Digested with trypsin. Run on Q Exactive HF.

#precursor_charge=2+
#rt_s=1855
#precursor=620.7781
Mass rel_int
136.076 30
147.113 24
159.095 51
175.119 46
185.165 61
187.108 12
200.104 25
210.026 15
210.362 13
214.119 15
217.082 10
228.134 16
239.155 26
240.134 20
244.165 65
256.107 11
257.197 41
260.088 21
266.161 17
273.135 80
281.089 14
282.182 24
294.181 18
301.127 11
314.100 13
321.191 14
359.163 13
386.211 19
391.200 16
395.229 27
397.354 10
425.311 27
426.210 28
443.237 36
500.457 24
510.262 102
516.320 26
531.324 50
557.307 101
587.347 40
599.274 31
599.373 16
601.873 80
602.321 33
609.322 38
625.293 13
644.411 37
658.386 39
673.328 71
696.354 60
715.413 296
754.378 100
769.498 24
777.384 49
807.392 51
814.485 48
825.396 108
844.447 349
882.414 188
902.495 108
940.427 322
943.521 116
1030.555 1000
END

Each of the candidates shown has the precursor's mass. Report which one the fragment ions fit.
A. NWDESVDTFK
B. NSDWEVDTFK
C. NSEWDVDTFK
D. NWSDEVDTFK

Select A (NWDESVDTFK). Matched b and y ions stand at 9 for A, 5 for B, 5 for C and 7 for D.

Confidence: 99%
Fragment assignments: y1 147.113 | a2 273.135 | y2 294.181 | b2 301.127 | y3 395.229 | y4 510.262 | y5 609.322 | y6 696.354 | y7-H2O 807.392 | y7 825.396 | y8 940.427